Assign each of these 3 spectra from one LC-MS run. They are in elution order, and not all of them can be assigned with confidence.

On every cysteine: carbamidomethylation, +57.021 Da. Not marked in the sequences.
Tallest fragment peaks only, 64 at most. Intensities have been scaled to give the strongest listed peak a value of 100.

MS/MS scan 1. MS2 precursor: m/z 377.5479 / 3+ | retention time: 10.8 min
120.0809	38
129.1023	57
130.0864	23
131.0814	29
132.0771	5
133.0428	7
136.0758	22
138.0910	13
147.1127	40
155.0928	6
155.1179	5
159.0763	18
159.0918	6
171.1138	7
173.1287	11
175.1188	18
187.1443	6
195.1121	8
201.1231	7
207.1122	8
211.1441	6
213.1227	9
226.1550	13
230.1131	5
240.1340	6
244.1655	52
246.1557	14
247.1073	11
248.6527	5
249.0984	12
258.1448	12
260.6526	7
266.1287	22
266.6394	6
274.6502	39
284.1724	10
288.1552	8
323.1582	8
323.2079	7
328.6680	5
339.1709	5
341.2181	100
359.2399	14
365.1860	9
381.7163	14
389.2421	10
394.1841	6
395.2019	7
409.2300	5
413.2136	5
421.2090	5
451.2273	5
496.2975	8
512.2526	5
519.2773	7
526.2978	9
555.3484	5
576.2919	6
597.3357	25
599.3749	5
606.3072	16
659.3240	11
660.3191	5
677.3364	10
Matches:
1. HQQT(-h2o)VTIPPK (0.80)
2. HQQTVT(-h2o)IPPK (0.05)
Same sequence; the site is what is uncertain.
Measured neutral mass: 1129.622 Da
Ion assignments (first sequence):
* 129.10 = y(1)-H2O
* 130.09 = y(1)-NH3
* 147.11 = y(1)
* 171.11 = y(3)++
* 226.16 = y(2)-H2O
* 230.11 = b(4)-H2O++
* 244.17 = y(2)
* 249.10 = b(2)-NH3
* 266.13 = b(2)
* 323.21 = y(3)-H2O
* 339.17 = b(6)++
* 341.22 = y(3)
* 394.18 = b(3)
* 555.35 = y(5)
* 576.29 = b(5)
* 659.32 = b(6)-H2O
* 660.32 = b(6)-NH3
* 677.34 = b(6)

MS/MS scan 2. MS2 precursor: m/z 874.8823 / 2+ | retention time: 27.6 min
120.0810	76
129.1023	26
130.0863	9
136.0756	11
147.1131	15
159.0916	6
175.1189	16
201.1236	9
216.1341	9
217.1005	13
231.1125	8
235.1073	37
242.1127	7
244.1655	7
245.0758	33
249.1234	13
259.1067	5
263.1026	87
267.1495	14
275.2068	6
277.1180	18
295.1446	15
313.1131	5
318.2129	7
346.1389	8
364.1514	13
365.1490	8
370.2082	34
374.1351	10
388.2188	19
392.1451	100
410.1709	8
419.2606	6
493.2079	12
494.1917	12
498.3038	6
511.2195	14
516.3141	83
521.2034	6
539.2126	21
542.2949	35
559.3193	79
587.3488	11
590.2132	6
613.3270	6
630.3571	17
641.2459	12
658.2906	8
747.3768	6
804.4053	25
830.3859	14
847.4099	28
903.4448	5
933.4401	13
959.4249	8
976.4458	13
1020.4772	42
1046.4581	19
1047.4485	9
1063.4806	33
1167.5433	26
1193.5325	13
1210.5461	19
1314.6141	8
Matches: unidentified
Measured neutral mass: 1747.750 Da

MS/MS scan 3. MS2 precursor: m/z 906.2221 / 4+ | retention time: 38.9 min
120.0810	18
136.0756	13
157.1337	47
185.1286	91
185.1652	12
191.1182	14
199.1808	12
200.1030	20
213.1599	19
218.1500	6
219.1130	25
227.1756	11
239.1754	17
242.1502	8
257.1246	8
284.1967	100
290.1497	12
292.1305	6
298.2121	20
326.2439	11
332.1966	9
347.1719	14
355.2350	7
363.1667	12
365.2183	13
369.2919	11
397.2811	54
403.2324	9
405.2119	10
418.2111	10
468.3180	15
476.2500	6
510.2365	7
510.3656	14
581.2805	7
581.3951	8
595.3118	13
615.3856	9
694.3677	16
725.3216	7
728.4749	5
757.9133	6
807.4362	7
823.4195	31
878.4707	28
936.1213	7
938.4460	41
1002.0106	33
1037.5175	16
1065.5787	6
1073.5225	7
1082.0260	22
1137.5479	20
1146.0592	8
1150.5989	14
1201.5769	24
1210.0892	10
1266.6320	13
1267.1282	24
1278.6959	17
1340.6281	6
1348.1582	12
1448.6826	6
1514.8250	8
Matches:
1. ALVLIAFAQYLQQCPFEDHVKLVN(deam)EVTEFAK (0.99)
Calculated monoisotopic mass: 3620.8589 Da; Precursor mass error: +0.1 ppm; Measured neutral mass: 3620.859 Da
Ion assignments:
* 120.08 = Imm-F
* 136.08 = Imm-Y
* 157.13 = a(2)
* 185.13 = b(2)
* 185.17 = internal LV-CO
* 191.12 = internal AF-CO
* 199.18 = internal LI-CO
* 200.10 = internal AQ
* 213.16 = internal LV
* 218.15 = y(2)
* 219.11 = internal AF
* 227.18 = internal LI
* 242.15 = internal LQ
* 257.12 = internal QQ
* 284.20 = b(3)
* 290.15 = internal AFA
* 292.13 = internal QY
* 298.21 = internal LIA
* 326.24 = internal LVL
* 332.20 = internal IAF
* 347.17 = internal FAQ
* 363.17 = internal AQY
* 365.22 = y(3)
* 397.28 = b(4)
* 403.23 = internal IAFA
* 405.21 = internal QYL
* 418.21 = internal AFAQ
* 476.25 = y(4)-H2O
* 510.24 = internal FAQY
* 510.37 = b(5)
* 595.31 = y(5)
* 725.32 = internal PFEDHV
* 728.47 = b(7)
* 757.91 = y(13)++
* 823.42 = y(7)
* 938.45 = y(8)
* 1002.01 = y(17)++
* 1037.52 = y(9)
* 1073.52 = y(18)-NH3++
* 1082.03 = y(18)++
* 1137.55 = y(19)-NH3++
* 1146.06 = y(19)++
* 1150.60 = y(10)
* 1201.58 = y(20)-NH3++
* 1210.09 = y(20)++
* 1266.63 = y(21)++
* 1267.13 = y(21)++ 13C
* 1278.70 = y(11)
* 1348.16 = y(22)++
* 1514.83 = y(13)

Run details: Organism(s): Homo sapiens. Digestion was done with trypsin. Acquisition details: instrument Q Exactive HF, fragmentation HCD.